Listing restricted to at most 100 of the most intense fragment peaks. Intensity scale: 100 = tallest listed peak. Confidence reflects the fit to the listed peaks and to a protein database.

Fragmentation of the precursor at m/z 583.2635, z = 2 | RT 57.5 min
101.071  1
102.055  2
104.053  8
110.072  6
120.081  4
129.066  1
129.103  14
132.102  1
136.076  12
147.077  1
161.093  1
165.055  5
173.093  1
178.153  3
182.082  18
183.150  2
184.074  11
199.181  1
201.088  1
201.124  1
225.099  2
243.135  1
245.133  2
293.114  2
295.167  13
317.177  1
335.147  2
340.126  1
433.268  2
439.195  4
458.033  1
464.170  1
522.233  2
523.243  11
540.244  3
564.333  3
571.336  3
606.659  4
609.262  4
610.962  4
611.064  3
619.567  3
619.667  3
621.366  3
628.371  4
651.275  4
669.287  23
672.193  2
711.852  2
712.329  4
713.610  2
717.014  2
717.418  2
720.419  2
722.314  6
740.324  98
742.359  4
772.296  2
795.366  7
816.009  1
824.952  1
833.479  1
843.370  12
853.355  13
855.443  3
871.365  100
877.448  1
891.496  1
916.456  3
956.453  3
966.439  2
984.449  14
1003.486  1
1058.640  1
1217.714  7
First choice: HSDVTEAMLY
Probability correct: 99%
Other possibilities: -
Chemical formula: C50H76N12O18S
Theoretical neutral mass: 1164.5121 Da
Explained intensity: 71%
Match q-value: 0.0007
From protein: Polyadenylate-binding protein 4 (PABPC4, Q13310)
Organism: Homo sapiens
Precursor neutral mass: 1164.512 Da
Residues whose order the peaks leave open: H1-S2
Labelled peaks: 102.055 immonium E, 104.053 immonium M, 110.072 immonium H, 136.076 immonium Y, 173.093 internal EA-CO, 182.082 y1, 201.088 internal EA, 201.124 internal VT, 225.099 b2, 245.133 internal ML, 295.167 y2, 335.147 b6(2+), 340.126 b3, 439.195 b4, 522.233 b5-H2O, 540.244 b5, 651.275 b6-H2O, 669.287 b6, 712.329 a7, 722.314 b7-H2O, 740.324 b7, 843.370 a8, 853.355 b8-H2O, 871.365 b8, 956.453 a9, 966.439 b9-H2O, 984.449 b9

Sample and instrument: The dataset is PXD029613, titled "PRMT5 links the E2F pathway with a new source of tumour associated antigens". Sampled organism(s): Homo sapiens. Sample conditions: strain: HCT116; material: colon cancer cells. Take into account that no protease digestion was applied to these peptides. Spectra were acquired on Orbitrap Fusion Lumos.